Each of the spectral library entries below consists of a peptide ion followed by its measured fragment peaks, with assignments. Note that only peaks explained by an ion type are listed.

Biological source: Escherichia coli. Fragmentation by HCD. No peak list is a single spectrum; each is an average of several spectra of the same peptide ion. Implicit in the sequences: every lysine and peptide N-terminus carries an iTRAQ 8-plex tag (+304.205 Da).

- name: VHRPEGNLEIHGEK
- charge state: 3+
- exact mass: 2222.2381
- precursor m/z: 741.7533
      mass     Height        ion
================================
   110.072        999 immonium H
   305.210        277    tag ion
   387.726        430       y4++
   404.281        175         b1
   451.321        376         y1
   604.348         69       b8++
   637.382        450         y3
   668.870        569       b9++
   669.381        286   b9++ 13C
   725.417         57      b10++
   725.913         65  b10++ 13C
   736.083        140 prec-NH3+++
   774.443        215         y4
   793.946         58      b11++
  1308.754         54         a9
  1336.721        221         b9
  1337.706        163     b9 13C
Probability correct: 99%

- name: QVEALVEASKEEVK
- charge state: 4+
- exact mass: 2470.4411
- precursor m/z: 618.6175
      mass     Height        ion
================================
   101.072        162 immonium Q
   102.056        637 immonium E
   300.158        110 VEA internal
   305.212        558    tag ion
   433.272        847         b1
   451.319        999         y1
   532.342        339         b2
   550.390        203         y2
   661.384        509         b3
   664.410        177       y6++
   679.428        102         y3
   699.927        201       y7++
   732.422        797         b4
   764.451        192       y8++
   808.476        128         y4
   813.986        150       y9++
   845.511        486         b5
Probability correct: 99%

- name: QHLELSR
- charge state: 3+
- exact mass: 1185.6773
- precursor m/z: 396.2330
      mass     Height        ion
================================
   101.072         54 immonium Q
   102.055         18 immonium E
   110.072        999 immonium H
   158.093         68     y1-NH3
   175.120        195         y1
   215.139         56 LE-CO internal
   223.156         35 HL-CO internal
   243.134         59 LE internal
   245.124         75     y2-NH3
   251.151         31 HL internal
   262.151         23         y2
   277.155         23   b2-NH3++
   285.667         61       b2++
   305.209         66    tag ion
   358.209         14     y3-NH3
   375.236         85         y3
   377.714         16       y6++
   405.274         46         a1
   433.269        296         b1
   504.279        163         y4
   570.326         35         b2
   617.362        140         y5
   754.420         28         y6
Probability correct: 99%